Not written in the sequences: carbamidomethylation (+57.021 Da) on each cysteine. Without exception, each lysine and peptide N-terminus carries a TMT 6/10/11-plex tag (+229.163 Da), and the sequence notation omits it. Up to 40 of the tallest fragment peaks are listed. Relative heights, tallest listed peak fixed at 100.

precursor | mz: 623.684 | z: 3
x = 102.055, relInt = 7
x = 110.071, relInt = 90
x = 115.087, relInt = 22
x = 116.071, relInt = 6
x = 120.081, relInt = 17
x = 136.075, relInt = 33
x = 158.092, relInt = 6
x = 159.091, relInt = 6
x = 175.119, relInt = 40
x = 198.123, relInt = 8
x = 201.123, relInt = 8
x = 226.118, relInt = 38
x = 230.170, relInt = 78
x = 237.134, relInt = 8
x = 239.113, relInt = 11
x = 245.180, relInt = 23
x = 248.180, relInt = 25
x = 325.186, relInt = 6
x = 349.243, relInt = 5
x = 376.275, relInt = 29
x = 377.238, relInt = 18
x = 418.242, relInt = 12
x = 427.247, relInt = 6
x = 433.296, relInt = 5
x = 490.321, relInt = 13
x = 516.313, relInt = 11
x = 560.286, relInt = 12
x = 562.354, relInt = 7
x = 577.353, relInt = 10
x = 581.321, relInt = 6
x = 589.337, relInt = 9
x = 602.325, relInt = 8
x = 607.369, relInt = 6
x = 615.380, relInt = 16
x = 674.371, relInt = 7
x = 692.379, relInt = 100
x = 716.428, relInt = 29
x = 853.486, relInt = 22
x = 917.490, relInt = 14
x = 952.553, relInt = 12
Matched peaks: 102.055: Imm-E, 110.071: Imm-H, 120.081: Imm-F, 158.092: y1-NH3, 175.119: y1, 198.123: internal PQ-CO, 201.123: internal LS, 226.118: internal PQ, 230.170: intact tag, 237.134: internal VH, 239.113: internal HT, 325.186: internal PQV, 349.243: a1, 377.238: b1, 418.242: y7-H2O^2, 427.247: y7^2, 490.321: b2, 516.313: y4, 577.353: b3, 589.337: y10^2, 615.380: y5, 674.371: b4-H2O, 692.379: b4, 716.428: y6, 853.486: y7, 917.490: b6, 952.553: y8
Top candidate: FLSDPQVHTVLVER - secure
PTMs: only the fixed ones | Formula: C82[13C]4H138N21[15N]O24 | Calculated monoisotopic mass: 1868.0359 Da | Backbone bonds with an ion: 10 of 13 | Neutral mass: 1868.030 Da

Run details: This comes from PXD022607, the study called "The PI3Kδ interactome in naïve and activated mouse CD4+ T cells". The sample was taken from Mus musculus. Sample details: material: CD4+ T cell blasts; extract: streptavidin affinity purification; mixed: p110δ-AviTag vs control pull-down, unstimulated vs TCR-stimulated. Digestion: trypsin. Acquisition: HCD on Q Exactive Plus.